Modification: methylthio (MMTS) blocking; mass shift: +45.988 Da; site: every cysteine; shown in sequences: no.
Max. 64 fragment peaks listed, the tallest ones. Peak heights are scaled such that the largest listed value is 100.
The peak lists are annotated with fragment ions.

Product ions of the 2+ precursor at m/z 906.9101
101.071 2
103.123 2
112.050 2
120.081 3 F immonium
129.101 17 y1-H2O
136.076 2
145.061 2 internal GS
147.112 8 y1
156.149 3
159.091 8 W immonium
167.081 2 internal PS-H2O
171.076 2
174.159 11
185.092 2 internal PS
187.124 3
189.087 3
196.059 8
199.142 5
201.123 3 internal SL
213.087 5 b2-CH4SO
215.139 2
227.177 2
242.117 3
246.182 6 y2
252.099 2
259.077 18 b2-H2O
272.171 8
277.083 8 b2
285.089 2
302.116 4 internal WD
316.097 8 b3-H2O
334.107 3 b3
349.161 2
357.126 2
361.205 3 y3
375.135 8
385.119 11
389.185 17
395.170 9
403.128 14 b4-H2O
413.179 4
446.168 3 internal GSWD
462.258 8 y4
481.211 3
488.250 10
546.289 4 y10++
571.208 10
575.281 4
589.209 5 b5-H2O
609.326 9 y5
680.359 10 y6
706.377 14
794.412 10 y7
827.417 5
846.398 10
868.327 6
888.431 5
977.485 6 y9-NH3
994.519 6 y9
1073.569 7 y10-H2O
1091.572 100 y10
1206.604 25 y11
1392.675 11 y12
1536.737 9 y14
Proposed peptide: EM(ox)GSWDPSLNAFTDVK
Confidence: firm
Mods: oxidation on M2
Monoisotopic mass: 1811.8036 Da
Bonds covered: 13 of 15
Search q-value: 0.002
Protein: Lysophospholipase 2 (PLB2, Q03674)
Protein's organism: Saccharomyces cerevisiae
Neutral mass: 1811.806 Da

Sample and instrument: Material from Saccharomyces cerevisiae was analysed. Sample conditions: material: extracellular vesicles. The protein sample was treated with trypsin for digestion. Instrument: Q Exactive.